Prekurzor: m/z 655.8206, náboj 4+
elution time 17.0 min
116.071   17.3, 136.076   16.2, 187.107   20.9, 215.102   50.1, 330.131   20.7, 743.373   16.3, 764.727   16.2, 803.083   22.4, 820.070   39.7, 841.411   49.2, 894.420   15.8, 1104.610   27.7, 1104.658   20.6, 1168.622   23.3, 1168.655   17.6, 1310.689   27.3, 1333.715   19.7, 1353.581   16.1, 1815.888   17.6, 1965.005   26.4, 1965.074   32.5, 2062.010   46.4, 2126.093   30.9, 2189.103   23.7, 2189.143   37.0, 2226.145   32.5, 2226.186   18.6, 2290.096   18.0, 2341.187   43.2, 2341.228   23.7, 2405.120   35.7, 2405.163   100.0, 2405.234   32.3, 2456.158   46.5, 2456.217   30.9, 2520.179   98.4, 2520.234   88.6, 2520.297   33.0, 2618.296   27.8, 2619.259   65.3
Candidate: VDDTQFVRFDNDAASPRM(ox)VPRAP
Confidence in the match: very likely
Other candidates: none close
Molecular formula: C112H174N34O37S | Precursor mass error: +1.3 ppm | Matched intensity: 17% | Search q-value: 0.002 | Source protein: HLA class I histocompatibility antigen, alpha chain E (HLA-E, P13747) | Position in protein: 49-71
Fragment annotation:
116.071   17.3 = y1, 136.076   16.2 = ?, 187.107   20.9 = y2, 215.102   50.1 = b2, 330.131   20.7 = b3, 743.373   16.3 = ?, 764.727   16.2 = ?, 803.083   22.4 = ?, 820.070   39.7 = ?, 841.411   49.2 = ?, 894.420   15.8 = ?, 1104.610   27.7 = ?, 1104.658   20.6 = ?, 1168.622   23.3 = y11, 1168.655   17.6 = ?, 1310.689   27.3 = ?, 1333.715   19.7 = ?, 1353.581   16.1 = ?, 1815.888   17.6 = y16, 1965.005   26.4 = ?, 1965.074   32.5 = ?, 2062.010   46.4 = y18, 2126.093   30.9 = y19-CH4SO, 2189.103   23.7 = ?, 2189.143   37.0 = ?, 2226.145   32.5 = ?, 2226.186   18.6 = ?, 2290.096   18.0 = ?, 2341.187   43.2 = ?, 2341.228   23.7 = ?, 2405.120   35.7 = ?, 2405.163   100.0 = ?, 2405.234   32.3 = ?, 2456.158   46.5 = ?, 2456.217   30.9 = ?, 2520.179   98.4 = ?, 2520.234   88.6 = ?, 2520.297   33.0 = ?, 2618.296   27.8 = ?, 2619.259   65.3 = ?

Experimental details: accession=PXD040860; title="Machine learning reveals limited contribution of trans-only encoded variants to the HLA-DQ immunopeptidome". The sample analysed here came from Homo sapiens. No enzymatic digestion preceded the measurement of these peptides. MS instrument: TripleTOF 5600.